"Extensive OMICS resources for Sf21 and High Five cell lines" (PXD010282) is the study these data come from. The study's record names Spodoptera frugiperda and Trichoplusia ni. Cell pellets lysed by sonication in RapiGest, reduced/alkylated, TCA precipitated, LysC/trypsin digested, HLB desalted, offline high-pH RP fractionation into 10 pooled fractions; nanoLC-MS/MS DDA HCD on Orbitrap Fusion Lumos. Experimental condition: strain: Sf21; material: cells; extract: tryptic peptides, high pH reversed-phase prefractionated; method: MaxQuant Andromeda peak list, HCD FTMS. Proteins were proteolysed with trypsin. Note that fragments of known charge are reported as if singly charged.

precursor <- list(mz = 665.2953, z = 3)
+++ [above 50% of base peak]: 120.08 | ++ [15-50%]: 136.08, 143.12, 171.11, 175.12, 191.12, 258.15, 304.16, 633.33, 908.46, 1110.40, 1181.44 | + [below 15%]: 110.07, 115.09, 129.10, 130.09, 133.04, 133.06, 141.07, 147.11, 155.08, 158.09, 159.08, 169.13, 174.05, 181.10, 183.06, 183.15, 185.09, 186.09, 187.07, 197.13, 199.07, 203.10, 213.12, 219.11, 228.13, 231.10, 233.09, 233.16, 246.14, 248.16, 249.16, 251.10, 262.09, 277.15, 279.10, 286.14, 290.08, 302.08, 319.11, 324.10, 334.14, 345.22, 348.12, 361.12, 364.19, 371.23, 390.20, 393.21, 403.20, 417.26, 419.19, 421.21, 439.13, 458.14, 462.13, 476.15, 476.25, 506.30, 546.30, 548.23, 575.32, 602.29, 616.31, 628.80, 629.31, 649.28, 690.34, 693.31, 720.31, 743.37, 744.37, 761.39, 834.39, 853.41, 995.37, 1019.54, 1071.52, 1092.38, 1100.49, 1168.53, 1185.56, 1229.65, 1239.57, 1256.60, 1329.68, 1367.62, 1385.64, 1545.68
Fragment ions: 120.08 (F immonium); 136.08 (Y immonium); 143.12 (a2); 175.12 (y1); 908.46 (y7); 258.15 (a3); 171.11 (b2); 633.33 (y5); 251.10 (int. DY-28); 286.14 (b3); 1185.56 (y9); 761.39 (y6); 1071.52 (y8); 133.04 (C(cam) immonium); 290.08 (int. C(cam)E); 1256.60 (y10); 361.12 (int. C(cam)EA); 1545.68 (y12); 1385.64 (y11); 417.26 (y3); 616.31 (y5-17); 324.10 (int. YC(cam)); 279.10 (int. DY); 1367.62 (y11-18); 187.07 (int. AD); 439.13 (int. DYC(cam)); 262.09 (int. C(cam)E-28); 744.37 (y6-17); 159.08 (int. AD-28); 546.30 (y4); 1168.53 (y9-17); 186.09 (int. AN); 158.09 (y1-17); 1239.57 (y10-17); 628.80 (y10(2+))
Likeliest peptide: VADYC(cam)EANYFQSENKR, probability 0.99
Elemental formula: C85H124N24O30S
Precursor error: +0.2 ppm
Intensity explained: 50%
Cleavages seen: 13 of 15
Precursor neutral mass: 1992.864 Da